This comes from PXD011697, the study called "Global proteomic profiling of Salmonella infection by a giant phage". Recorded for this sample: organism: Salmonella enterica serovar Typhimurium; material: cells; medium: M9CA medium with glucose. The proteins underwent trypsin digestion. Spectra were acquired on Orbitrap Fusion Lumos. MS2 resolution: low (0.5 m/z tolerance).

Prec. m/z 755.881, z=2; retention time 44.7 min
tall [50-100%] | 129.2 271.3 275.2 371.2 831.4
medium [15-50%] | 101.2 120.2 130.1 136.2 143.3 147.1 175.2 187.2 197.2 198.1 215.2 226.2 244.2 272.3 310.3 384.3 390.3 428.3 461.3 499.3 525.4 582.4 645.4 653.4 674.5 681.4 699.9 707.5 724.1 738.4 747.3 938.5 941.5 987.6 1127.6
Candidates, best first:
* AAQIWWQQHQSK 98%
Theoretical neutral mass: 1509.7477 Da
Explained intensity: 29%
Cleavages seen: 6 of 11
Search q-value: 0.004
Explained peaks: y1-18 at 129.2, b2 at 143.3, y1 at 147.1, b3 at 271.3, b4 at 384.3, y4 at 499.3, b6-18 or y6-17 at 738.4, y7 at 941.5, y8 at 1127.6